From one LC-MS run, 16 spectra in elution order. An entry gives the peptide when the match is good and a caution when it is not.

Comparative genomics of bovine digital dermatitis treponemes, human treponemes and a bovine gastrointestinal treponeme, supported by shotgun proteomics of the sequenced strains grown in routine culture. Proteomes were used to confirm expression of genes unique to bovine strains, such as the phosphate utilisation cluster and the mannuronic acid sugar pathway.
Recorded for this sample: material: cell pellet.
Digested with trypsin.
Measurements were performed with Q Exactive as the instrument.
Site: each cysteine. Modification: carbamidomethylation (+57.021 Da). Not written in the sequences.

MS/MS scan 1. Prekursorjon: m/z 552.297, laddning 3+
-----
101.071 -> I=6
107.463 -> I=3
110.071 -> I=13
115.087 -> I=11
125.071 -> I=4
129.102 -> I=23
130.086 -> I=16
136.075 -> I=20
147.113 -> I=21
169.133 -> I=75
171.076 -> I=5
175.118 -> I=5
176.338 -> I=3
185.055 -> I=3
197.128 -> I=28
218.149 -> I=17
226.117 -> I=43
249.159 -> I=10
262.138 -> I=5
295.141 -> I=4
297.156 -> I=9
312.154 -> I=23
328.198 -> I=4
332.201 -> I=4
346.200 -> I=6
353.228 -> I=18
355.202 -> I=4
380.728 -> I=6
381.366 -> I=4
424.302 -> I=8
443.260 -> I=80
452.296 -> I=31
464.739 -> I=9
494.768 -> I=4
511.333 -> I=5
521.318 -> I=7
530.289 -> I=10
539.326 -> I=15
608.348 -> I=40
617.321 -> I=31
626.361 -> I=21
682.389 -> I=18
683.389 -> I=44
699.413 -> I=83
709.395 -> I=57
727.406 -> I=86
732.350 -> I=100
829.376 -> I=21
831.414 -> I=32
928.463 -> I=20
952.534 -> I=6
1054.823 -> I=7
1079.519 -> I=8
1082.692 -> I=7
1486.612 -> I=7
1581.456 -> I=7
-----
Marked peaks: 147.11: y1 | 218.15: y2 | 443.26: y4 | 530.29: y5 | 617.32: y6 | 732.35: y7 | 831.41: y8 | 928.46: y9 | 464.74: y9(2+) | 353.23: b3 | 452.30: b4 | 539.33: b5 | 626.36: b6 | 727.41: b7 | 129.10: y1-18 | 130.09: y1-17 | 328.20: y3-18 | 521.32: b5-18 | 608.35: b6-18 | 709.40: b7-18 | 355.20: b7-18(2+) | 424.30: a4 | 511.33: a5 | 699.41: a7 | 169.13: PV-28 internal | 197.13: PV internal | 226.12: PQ internal | 297.16: PQA internal | 312.15: PVD internal | 101.07: Imm-Q
Interpretation: RPVVSSTPVDSSPQAK [very high, 99%]
Bonds covered: 12 of 15; Precursor neutral mass: 1653.869 Da

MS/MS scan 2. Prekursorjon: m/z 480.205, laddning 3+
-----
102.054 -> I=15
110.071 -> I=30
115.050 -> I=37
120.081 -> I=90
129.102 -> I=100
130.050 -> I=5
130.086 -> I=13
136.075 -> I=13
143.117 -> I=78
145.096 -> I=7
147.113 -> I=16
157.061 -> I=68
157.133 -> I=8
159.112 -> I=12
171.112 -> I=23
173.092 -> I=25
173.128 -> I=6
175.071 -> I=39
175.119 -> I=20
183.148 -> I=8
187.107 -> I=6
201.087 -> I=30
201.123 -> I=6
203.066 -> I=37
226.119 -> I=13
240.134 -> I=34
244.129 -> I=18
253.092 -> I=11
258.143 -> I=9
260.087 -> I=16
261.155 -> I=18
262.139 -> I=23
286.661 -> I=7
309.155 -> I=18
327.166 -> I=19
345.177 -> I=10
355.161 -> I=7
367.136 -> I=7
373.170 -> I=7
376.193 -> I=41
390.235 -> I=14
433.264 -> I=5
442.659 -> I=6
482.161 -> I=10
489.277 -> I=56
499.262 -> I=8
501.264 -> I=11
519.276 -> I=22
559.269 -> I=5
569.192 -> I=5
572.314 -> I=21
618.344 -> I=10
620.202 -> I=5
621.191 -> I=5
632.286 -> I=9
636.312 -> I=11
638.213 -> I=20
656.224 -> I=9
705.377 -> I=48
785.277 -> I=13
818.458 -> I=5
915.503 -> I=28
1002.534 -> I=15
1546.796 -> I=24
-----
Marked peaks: 175.12: y1 | 376.19: y3 | 489.28: y4 | 636.31: y5 | 367.14: b3 | 482.16: b4 | 569.19: b5 | 656.22: b6 | 572.31: y5-64 | 638.21: b6-18 | 785.28: b7-18 | 110.07: Imm-H | 120.08: Imm-F
Interpretation: DNHDSSFM[Oxidation]LSNR [very high, 99%]
Bonds covered: 8 of 11; Precursor neutral mass: 1437.593 Da

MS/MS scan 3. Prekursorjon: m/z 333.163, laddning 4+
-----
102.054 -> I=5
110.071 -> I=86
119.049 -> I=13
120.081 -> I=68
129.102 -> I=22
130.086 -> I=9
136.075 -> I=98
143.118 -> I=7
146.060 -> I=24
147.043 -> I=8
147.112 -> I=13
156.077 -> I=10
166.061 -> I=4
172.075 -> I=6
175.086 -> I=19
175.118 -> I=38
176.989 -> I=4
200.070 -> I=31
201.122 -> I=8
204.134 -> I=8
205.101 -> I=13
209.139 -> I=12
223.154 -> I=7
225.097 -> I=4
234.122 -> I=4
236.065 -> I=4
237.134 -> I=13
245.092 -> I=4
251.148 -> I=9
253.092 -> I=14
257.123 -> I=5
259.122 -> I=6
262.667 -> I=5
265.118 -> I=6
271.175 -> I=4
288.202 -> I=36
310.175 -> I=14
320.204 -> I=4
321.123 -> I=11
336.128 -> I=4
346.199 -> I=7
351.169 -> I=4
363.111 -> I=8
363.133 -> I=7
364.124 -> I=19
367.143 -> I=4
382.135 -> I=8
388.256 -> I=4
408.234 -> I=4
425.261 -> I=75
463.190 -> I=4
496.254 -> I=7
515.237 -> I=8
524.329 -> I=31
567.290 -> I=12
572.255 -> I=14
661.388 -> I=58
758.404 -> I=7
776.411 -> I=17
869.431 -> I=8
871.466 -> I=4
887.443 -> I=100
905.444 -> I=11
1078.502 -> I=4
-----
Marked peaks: 175.12: y1 | 288.20: y2 | 425.26: y3 | 524.33: y4 | 262.67: y4(2+) | 661.39: y5 | 776.41: y6 | 271.18: y2-17 | 408.23: y3-17 | 758.40: y6-18 | 887.44: y7-18 | 245.09: b2-17 | 234.12: a2 | 209.14: HV-28 internal | 223.15: HI-28 internal | 225.10: DH-28 internal | 237.13: HV internal | 251.15: HI internal | 253.09: DH internal | 364.12: EDH-18 internal | 382.14: EDH internal | 102.05: Imm-E | 110.07: Imm-H | 120.08: Imm-F | 136.08: Imm-Y
Interpretation: NFYEDHVHIR [very high, 99%]
Bonds covered: 6 of 9; Precursor neutral mass: 1328.623 Da

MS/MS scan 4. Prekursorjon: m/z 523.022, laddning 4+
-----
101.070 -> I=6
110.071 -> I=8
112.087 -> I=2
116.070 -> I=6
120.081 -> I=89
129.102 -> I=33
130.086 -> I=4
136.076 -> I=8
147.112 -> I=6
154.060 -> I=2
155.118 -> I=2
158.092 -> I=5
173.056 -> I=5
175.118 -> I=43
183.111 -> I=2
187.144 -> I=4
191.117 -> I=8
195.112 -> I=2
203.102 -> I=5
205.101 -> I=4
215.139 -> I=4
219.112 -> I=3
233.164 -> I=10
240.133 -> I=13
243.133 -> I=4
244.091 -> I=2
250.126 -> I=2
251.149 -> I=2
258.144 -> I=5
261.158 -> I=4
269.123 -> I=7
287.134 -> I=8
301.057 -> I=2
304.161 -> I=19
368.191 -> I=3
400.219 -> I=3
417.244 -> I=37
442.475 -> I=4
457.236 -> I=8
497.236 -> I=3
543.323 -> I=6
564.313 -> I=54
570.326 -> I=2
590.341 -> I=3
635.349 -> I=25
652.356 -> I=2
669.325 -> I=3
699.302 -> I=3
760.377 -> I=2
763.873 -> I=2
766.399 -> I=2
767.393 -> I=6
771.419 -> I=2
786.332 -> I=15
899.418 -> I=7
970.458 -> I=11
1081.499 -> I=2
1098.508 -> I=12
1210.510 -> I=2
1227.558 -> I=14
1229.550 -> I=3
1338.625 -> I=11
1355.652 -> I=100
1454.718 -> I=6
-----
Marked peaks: 175.12: y1 | 304.16: y2 | 417.24: y3 | 564.31: y4 | 635.35: y5 | 760.38: y13(2+) | 258.14: b2 | 457.24: b4 | 570.33: b5 | 1355.65: b12 | 1454.72: b13 | 158.09: y1-17 | 287.13: y2-17 | 400.22: y3-17 | 240.13: b2-18 | 368.19: b3-18 | 1338.63: b12-17 | 669.33: b12-18(2+) | 191.12: AF-28 internal | 215.14: IE-28 internal | 219.11: AF internal | 233.16: FI-28 internal | 243.13: IE internal | 261.16: FI internal | 101.07: Imm-Q | 112.09: Imm-R-17 | 120.08: Imm-F
Interpretation: KEQALSNTRPDDVAFIER [very high, 99%]
Bonds covered: 9 of 17; Precursor neutral mass: 2088.059 Da

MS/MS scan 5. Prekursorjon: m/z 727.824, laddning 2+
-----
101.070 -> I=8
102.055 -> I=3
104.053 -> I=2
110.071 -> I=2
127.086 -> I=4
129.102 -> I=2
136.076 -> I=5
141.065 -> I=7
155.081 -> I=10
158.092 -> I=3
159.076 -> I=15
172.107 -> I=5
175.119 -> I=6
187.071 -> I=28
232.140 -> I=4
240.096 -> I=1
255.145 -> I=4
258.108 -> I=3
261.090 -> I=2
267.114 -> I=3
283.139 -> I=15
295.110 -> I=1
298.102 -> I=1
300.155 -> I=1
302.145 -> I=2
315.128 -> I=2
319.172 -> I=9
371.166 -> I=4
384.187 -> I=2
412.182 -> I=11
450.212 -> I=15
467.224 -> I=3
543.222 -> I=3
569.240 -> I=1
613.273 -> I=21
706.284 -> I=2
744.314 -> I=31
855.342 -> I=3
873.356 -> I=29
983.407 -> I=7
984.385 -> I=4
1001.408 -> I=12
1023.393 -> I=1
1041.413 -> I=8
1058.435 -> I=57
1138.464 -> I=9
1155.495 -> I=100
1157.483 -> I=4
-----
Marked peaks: 175.12: y1 | 232.14: y2 | 319.17: y3 | 450.21: y4 | 613.27: y5 | 744.31: y6 | 873.36: y7 | 1001.41: y8 | 1058.44: y9 | 1155.50: y10 | 187.07: b2 | 300.16: b3 | 158.09: y1-17 | 302.15: y3-17 | 855.34: y7-18 | 983.41: y8-18 | 984.39: y8-17 | 1041.41: y9-17 | 1138.46: y10-17 | 569.24: y10-18(2+) | 159.08: a2 | 127.09: PG-28 internal | 155.08: PG internal | 240.10: QE-18 internal | 258.11: QE internal | 261.09: EM internal | 267.11: MY-28 internal | 283.14: PGQ internal | 295.11: MY internal | 315.13: GQE internal | 412.18: PGQE internal | 543.22: PGQEM internal | 706.28: PGQEMY internal | 101.07: Imm-Q | 102.06: Imm-E | 104.05: Imm-M | 136.08: Imm-Y
Interpretation: GELPGQEMYMSGR [very high, 99%]
Bonds covered: 11 of 12; Precursor neutral mass: 1453.633 Da

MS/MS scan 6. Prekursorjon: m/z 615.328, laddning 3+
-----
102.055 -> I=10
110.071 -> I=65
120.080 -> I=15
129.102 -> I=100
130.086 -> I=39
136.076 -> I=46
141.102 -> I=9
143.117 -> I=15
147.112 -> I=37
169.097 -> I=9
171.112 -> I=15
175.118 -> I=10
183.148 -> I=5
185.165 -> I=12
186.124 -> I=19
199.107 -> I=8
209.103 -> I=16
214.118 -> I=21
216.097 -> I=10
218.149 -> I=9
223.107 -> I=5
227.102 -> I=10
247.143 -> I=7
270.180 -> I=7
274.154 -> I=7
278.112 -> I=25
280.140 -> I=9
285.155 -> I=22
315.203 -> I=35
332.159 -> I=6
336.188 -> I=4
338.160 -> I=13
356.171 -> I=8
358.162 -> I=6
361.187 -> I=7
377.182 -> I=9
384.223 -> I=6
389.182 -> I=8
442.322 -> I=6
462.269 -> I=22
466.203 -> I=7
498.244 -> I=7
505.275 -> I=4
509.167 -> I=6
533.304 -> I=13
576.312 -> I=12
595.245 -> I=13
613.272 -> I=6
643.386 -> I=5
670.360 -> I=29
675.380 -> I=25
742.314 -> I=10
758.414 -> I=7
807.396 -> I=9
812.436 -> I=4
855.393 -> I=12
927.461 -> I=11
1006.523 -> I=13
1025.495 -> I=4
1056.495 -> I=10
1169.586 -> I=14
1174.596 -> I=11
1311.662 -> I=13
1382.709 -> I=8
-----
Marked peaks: 147.11: y1 | 218.15: y2 | 315.20: y3 | 462.27: y4 | 533.30: y5 | 670.36: y6 | 812.44: y8 | 927.46: y9 | 1056.50: y10 | 1169.59: y11 | 505.28: b4 | 576.31: b5 | 675.38: b6 | 1174.60: b11 | 1311.66: b12 | 1382.71: b13 | 129.10: y1-18 | 130.09: y1-17 | 274.15: b2-18 | 389.18: b3-17 | 141.10: PA-28 internal | 143.12: VA-28 internal | 169.10: PA internal | 171.11: VA internal | 186.12: NV-28 internal | 209.10: AH internal | 214.12: NV internal | 270.18: VAV internal | 278.11: YN internal | 280.14: AAH internal | 285.16: NVA internal | 356.17: HAF internal | 358.16: IED internal | 377.18: YNV internal | 384.22: NVAV internal | 102.06: Imm-E | 110.07: Imm-H | 120.08: Imm-F | 136.08: Imm-Y
Interpretation: KYNVAVIEDAAHAFPAK [very high, 99%]
Bonds covered: 12 of 16; Precursor neutral mass: 1842.962 Da

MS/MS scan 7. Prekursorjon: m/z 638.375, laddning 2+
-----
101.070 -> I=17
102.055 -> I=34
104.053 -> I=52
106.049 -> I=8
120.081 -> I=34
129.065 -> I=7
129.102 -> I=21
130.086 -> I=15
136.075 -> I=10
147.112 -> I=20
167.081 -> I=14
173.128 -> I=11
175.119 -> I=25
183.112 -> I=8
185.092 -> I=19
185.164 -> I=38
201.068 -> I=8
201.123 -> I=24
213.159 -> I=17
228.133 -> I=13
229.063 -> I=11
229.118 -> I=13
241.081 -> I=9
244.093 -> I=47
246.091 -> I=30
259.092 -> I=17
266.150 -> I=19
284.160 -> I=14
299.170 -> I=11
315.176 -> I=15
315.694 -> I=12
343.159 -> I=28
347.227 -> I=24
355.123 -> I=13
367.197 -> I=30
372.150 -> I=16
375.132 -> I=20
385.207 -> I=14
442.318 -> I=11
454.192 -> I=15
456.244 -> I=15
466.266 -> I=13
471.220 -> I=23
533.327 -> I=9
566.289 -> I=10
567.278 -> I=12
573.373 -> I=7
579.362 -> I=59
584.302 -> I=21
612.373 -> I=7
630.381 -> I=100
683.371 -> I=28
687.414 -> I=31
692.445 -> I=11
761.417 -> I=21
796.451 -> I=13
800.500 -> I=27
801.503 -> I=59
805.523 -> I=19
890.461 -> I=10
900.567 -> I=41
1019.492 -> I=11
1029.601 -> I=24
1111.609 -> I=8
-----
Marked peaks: 175.12: y1 | 579.36: y5 | 692.45: y6 | 805.52: y7 | 471.22: b5 | 584.30: b6 | 454.19: b5-17 | 566.29: b6-18 | 567.28: b6-17
Interpretation: NADGILIPPPLR [high, 90%]
Bonds covered: 4 of 11; Precursor neutral mass: 1274.735 Da
Likely co-fragmented peptide: LVQDQVLVEEMPSVTVK/3 at m/z 638.68, with 147.11: y1 | 213.16: b2 | 347.23: y3 | 456.24: b4 | 533.33: y5 | 630.38: y6 | 683.37: b6 | 761.42: y7 | 796.45: b7 | 890.46: y8

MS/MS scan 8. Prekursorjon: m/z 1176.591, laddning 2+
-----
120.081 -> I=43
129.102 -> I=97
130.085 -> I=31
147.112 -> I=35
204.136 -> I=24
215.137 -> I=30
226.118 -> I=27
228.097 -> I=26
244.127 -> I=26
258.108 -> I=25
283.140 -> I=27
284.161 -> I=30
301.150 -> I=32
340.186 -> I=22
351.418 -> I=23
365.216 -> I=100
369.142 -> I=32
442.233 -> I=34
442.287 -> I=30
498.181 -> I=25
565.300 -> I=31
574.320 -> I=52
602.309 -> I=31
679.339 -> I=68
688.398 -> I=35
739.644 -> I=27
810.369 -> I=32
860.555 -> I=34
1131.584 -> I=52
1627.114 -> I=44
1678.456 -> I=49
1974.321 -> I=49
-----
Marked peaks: 147.11: y1 | 365.22: y3 | 565.30: y5 | 679.34: y6 | 810.37: y7 | 244.13: b2 | 301.15: b3 | 602.31: b6 | 129.10: y1-18 | 130.09: y1-17 | 226.12: b2-18 | 283.14: b3-18 | 574.32: a6 | 120.08: Imm-F
Interpretation: DKGSTILSLQEQEIMNAEFAK [high, 90%]
Bonds covered: 8 of 20; Precursor neutral mass: 2351.167 Da

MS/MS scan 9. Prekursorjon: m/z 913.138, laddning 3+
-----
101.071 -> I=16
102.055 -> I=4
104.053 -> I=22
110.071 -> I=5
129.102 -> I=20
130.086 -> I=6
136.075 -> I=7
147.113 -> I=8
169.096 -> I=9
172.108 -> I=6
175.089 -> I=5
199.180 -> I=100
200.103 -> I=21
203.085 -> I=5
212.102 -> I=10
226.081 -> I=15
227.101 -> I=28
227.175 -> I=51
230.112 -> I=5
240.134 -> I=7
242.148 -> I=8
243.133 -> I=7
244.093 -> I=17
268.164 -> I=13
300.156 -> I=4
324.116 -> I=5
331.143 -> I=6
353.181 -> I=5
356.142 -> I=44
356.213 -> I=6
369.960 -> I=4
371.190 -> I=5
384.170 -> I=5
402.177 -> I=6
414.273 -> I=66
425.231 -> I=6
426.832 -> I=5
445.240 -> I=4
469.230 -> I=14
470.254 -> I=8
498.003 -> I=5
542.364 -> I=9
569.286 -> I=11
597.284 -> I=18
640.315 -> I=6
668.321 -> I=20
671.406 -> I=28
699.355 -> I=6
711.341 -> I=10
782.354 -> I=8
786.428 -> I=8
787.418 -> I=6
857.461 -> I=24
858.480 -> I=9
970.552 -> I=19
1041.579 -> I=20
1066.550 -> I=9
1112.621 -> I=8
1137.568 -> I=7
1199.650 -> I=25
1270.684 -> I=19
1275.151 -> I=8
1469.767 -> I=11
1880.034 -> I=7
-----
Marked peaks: 147.11: y1 | 414.27: y4 | 542.36: y5 | 671.41: y6 | 786.43: y7 | 857.46: y8 | 970.55: y9 | 1041.58: y10 | 1112.62: y11 | 1199.65: y12 | 1270.68: y13 | 1469.77: y15 | 227.18: b2 | 356.21: b3 | 470.25: b4 | 1066.55: b9 | 1137.57: b10 | 129.10: y1-18 | 130.09: y1-17 | 199.18: a2 | 169.10: PA internal | 172.11: QA-28 internal | 175.09: AM-28 internal | 200.10: QA internal | 203.09: AM internal | 212.10: NP internal | 227.10: PE internal | 230.11: ASA internal | 242.15: LQ internal | 243.13: LE internal | 268.16: PAV internal | 353.18: ELQ-18 internal | 356.14: PEE internal | 371.19: ELQ internal | 402.18: QAMA internal | 597.28: PEELQ internal | 668.32: PEELQA internal | 101.07: Imm-Q | 102.06: Imm-E | 104.05: Imm-M
Interpretation: LLENPEELQAMAQASAALADEKPAVK [very high, 99%]
Bonds covered: 17 of 25; Precursor neutral mass: 2736.392 Da

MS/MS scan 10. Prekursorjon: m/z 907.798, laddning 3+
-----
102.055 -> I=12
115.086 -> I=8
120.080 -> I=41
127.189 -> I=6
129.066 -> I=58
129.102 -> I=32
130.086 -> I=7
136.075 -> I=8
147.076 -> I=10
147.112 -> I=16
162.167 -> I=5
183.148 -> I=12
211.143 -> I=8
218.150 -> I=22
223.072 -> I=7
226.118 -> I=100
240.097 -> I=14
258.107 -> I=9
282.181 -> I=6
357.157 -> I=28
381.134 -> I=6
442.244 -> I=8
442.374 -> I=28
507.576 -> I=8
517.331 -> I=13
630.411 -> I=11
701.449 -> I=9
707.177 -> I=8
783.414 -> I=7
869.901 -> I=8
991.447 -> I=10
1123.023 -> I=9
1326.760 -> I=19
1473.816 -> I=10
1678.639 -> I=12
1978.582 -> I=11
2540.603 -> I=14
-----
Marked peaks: 147.11: y1 | 218.15: y2 | 517.33: y5 | 630.41: y6 | 701.45: y7 | 1326.76: y13 | 1473.82: y14 | 258.11: b2 | 129.10: y1-18 | 130.09: y1-17 | 240.10: b2-18 | 102.06: a1 | 357.16: PQM internal | 120.08: Imm-F | 136.08: Imm-Y
Interpretation: EQPQMIYDKDFPLSEAQALSIVAK [high, 90%]
Bonds covered: 8 of 23; Precursor neutral mass: 2720.372 Da

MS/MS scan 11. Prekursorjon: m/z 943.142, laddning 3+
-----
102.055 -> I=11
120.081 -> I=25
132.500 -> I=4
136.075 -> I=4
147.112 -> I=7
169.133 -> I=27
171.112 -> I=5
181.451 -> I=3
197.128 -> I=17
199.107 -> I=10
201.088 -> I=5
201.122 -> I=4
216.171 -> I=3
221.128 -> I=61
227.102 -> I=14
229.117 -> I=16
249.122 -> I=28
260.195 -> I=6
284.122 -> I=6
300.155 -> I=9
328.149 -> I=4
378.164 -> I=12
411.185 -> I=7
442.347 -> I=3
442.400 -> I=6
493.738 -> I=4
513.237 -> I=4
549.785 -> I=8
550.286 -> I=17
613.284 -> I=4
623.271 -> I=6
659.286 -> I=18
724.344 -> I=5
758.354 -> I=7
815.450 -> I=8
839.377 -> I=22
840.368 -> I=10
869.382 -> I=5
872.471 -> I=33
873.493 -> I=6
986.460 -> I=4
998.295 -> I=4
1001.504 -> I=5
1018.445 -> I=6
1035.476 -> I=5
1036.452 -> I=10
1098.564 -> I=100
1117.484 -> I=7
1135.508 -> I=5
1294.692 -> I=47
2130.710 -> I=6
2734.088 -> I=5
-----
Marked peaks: 147.11: y1 | 260.20: y2 | 815.45: y7 | 872.47: y8 | 1001.50: y9 | 1098.56: y10 | 549.79: y10(2+) | 1294.69: y12 | 249.12: b2 | 378.16: b3 | 1036.45: b9 | 1135.51: b10 | 1018.45: b9-18 | 221.13: a2 | 169.13: VP-28 internal | 171.11: AV internal | 197.13: VP internal | 199.11: PT internal | 201.09: EA internal | 201.12: EV-28 internal | 227.10: EP internal | 229.12: EV internal | 284.12: PEG internal | 300.16: VEA internal | 328.15: PET internal | 659.29: PETTTE internal | 102.06: Imm-E | 120.08: Imm-F
Interpretation: TFEPETTTEVVEAVPVPEGPTLEDLK [high, 90%]
Bonds covered: 11 of 25; Precursor neutral mass: 2826.404 Da

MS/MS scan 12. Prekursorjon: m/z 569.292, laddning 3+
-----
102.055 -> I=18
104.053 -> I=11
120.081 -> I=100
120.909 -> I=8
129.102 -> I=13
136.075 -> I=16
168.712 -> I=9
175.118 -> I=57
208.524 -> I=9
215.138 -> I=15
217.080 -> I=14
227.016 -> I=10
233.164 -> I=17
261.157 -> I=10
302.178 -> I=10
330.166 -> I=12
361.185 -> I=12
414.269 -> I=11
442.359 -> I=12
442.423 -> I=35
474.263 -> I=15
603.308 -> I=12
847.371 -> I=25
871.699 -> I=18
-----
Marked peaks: 175.12: y1 | 361.19: y3 | 474.26: y4 | 603.31: y5 | 847.37: y7 | 261.16: b2 | 233.16: a2 | 215.14: LT internal | 217.08: TD internal | 330.17: LTD internal | 102.06: Imm-E | 120.08: Imm-F
Interpretation: FLTDILGVDEEIADR [high, 90%]
Bonds covered: 6 of 14; Precursor neutral mass: 1704.854 Da

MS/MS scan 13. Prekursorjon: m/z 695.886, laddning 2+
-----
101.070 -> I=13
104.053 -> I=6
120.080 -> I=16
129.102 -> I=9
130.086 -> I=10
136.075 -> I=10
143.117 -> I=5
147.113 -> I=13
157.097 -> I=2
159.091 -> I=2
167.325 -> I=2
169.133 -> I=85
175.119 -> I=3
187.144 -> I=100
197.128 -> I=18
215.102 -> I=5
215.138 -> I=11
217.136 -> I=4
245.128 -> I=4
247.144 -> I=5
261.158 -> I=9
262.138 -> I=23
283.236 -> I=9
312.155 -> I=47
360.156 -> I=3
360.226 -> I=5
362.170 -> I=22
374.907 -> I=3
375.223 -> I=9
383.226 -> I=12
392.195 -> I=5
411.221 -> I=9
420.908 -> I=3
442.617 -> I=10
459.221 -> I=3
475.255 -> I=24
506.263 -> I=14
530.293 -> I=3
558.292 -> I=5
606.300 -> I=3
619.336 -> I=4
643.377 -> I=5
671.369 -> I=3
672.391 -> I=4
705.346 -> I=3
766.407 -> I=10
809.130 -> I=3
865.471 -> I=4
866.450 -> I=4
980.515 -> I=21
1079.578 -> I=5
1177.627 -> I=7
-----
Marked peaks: 147.11: y1 | 262.14: y2 | 375.22: y3 | 506.26: y4 | 766.41: y6 | 980.52: y8 | 1079.58: y9 | 215.14: b2 | 129.10: y1-18 | 130.09: y1-17 | 197.13: b2-18 | 187.14: a2 | 215.10: VD internal | 247.14: VF internal | 261.16: FL internal | 312.16: PVD internal | 360.16: MID internal | 360.23: VFL internal | 362.17: DVF internal | 411.22: PVDV internal | 475.26: DVFL internal | 558.29: PVDVF internal | 104.05: Imm-M | 120.08: Imm-F
Interpretation: TIPVDVFLMIDK [very high, 99%]
Bonds covered: 8 of 11; Precursor neutral mass: 1389.757 Da

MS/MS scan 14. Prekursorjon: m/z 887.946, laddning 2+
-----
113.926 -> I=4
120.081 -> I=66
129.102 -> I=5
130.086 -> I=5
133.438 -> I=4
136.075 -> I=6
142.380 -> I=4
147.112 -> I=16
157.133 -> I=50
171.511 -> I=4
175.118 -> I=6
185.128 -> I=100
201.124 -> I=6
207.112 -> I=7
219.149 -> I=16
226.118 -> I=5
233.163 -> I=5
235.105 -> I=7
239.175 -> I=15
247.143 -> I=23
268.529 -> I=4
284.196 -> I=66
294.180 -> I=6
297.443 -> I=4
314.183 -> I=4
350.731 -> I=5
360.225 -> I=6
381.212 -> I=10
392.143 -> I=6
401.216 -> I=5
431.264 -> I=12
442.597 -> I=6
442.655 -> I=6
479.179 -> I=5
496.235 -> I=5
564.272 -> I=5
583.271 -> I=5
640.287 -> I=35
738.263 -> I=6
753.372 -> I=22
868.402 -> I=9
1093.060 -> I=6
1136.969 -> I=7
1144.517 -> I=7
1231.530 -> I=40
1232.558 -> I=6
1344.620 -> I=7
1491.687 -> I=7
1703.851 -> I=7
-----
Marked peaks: 147.11: y1 | 294.18: y2 | 381.21: y3 | 496.24: y4 | 583.27: y5 | 640.29: y6 | 753.37: y7 | 868.40: y8 | 1144.52: y10 | 1231.53: y11 | 1344.62: y12 | 1491.69: y13 | 1703.85: y15 | 185.13: b2 | 284.20: b3 | 431.26: b4 | 129.10: y1-18 | 130.09: y1-17 | 157.13: a2 | 201.12: LS internal | 207.11: SF-28 internal | 219.15: VF-28 internal | 235.11: SF internal | 247.14: VF internal | 360.23: IVF internal | 392.14: FED internal | 479.18: SFED internal | 120.08: Imm-F
Interpretation: AIVFLSFEDIGSDSFK [very high, 99%]
Bonds covered: 14 of 15; Precursor neutral mass: 1773.877 Da

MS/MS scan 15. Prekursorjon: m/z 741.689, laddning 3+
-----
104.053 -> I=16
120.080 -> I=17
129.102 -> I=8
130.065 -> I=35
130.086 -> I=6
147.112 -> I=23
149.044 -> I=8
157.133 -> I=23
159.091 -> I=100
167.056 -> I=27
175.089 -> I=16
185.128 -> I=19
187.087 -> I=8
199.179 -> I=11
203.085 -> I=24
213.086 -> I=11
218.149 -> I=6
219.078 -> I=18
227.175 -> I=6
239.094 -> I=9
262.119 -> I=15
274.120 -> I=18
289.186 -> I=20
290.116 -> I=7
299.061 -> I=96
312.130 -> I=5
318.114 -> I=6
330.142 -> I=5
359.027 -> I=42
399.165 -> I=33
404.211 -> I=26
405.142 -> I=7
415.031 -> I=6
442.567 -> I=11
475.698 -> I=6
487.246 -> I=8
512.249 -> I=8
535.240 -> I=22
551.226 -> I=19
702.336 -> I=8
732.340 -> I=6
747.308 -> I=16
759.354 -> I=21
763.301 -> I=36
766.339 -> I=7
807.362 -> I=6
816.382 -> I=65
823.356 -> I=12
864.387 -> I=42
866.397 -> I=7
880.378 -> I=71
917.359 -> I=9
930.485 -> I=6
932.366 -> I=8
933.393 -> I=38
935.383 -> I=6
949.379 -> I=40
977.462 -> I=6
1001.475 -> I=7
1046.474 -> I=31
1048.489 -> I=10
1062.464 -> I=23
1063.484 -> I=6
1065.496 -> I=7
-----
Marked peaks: 147.11: y1 | 218.15: y2 | 289.19: y3 | 404.21: y4 | 807.36: y9 | 864.39: y10 | 977.46: y11 | 1048.49: y12 | 219.08: b2 | 290.12: b3 | 551.23: b5 | 763.30: b7 | 949.38: b8 | 1062.46: b9 | 129.10: y1-18 | 130.09: y1-17 | 732.34: y8-18 | 932.37: b8-17 | 262.12: a3 | 399.17: PDW internal | 405.14: SAMD internal | 512.25: PDWI internal | 104.05: Imm-M | 120.08: Imm-F | 159.09: Imm-W
Interpretation: M[Oxidation]AAFNPDWIIALGGGSAMDAAK [moderate, 75%]; alternatively MAAFNPDWIIALGGGSAM[Oxidation]DAAK [very low, 25%]
Too few site-determining ions to place the modification firmly.
Precursor neutral mass: 2222.045 Da

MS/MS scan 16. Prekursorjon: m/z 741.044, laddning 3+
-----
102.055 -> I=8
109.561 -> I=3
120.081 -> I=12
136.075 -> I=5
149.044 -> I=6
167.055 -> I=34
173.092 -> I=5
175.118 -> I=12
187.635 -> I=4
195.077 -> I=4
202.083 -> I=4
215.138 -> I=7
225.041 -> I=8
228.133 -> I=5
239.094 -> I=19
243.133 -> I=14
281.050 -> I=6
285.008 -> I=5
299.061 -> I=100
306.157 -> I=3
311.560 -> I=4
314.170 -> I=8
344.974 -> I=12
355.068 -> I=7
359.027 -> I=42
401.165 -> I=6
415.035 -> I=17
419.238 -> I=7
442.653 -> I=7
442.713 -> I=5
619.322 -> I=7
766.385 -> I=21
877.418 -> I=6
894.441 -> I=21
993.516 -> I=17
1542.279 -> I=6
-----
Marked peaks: 175.12: y1 | 306.16: y2 | 419.24: y3 | 619.32: y5 | 766.39: y6 | 894.44: y7 | 993.52: y8 | 243.13: b2 | 314.17: b3 | 877.42: y7-17 | 215.14: a2 | 102.06: Imm-E | 120.08: Imm-F
Interpretation: IEALNSVAEETAVQFAEIMR [high, 90%]
Bonds covered: 9 of 19; Precursor neutral mass: 2220.110 Da